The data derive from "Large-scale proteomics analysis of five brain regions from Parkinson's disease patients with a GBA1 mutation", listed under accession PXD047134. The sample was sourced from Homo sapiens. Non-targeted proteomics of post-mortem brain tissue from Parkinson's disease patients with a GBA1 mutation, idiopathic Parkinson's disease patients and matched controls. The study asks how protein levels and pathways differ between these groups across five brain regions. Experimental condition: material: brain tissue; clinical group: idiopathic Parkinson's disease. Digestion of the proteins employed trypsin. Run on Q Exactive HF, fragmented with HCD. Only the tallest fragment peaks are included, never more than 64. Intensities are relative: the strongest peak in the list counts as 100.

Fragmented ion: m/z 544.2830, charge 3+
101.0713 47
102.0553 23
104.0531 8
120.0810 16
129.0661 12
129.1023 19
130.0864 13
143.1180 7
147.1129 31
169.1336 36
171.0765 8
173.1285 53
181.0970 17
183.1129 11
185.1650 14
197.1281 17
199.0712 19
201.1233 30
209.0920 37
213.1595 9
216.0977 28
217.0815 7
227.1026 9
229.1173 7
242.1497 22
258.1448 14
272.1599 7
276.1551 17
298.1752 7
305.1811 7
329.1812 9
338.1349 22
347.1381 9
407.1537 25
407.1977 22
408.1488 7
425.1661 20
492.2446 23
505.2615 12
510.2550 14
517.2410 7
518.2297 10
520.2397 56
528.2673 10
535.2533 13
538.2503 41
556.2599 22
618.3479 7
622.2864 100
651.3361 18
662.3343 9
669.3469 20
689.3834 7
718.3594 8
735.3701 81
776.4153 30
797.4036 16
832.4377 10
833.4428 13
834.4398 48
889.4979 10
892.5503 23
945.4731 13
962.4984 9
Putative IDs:
* EPESILQVLSQMEK | firm
PTMs: none; Theoretical neutral mass: 1629.8284 Da; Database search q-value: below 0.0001; Protein: Aspartate aminotransferase, cytoplasmic (GOT1, P17174); Location: 277-290; Protein's organism: Homo sapiens; Stretches of unproven order: E1-P2, E3-I5
Annotated peaks:
101.0713 47 Imm-Q
102.0553 23 a1
104.0531 8 Imm-M
120.0810 16 n/a
129.0661 12 n/a
129.1023 19 y1-H2O
130.0864 13 y1-NH3
143.1180 7 n/a
147.1129 31 y1
169.1336 36 n/a
171.0765 8 n/a
173.1285 53 internal SI-CO
181.0970 17 n/a
183.1129 11 internal SI-H2O
185.1650 14 internal VL-CO
197.1281 17 n/a
199.0712 19 internal ES-H2O
201.1233 30 internal SI
209.0920 37 b2-H2O
213.1595 9 internal VL
216.0977 28 internal SQ
217.0815 7 internal ES
227.1026 9 b2
229.1173 7 n/a
242.1497 22 internal LQ
258.1448 14 y2-H2O
272.1599 7 n/a
276.1551 17 y2
298.1752 7 n/a
305.1811 7 n/a
329.1812 9 internal LSQ
338.1349 22 b3-H2O
347.1381 9 internal SQM
407.1537 25 n/a
407.1977 22 y3
408.1488 7 n/a
425.1661 20 b4-H2O
492.2446 23 n/a
505.2615 12 n/a
510.2550 14 n/a
517.2410 7 y4-H2O
518.2297 10 y4-NH3
520.2397 56 n/a
528.2673 10 a5
535.2533 13 y4
538.2503 41 b5-H2O
556.2599 22 b5
618.3479 7 n/a
622.2864 100 y5
651.3361 18 b6-H2O
662.3343 9 n/a
669.3469 20 b6
689.3834 7 n/a
718.3594 8 n/a
735.3701 81 y6
776.4153 30 n/a
797.4036 16 b7
832.4377 10 n/a
833.4428 13 n/a
834.4398 48 y7
889.4979 10 n/a
892.5503 23 n/a
945.4731 13 y8-NH3
962.4984 9 y8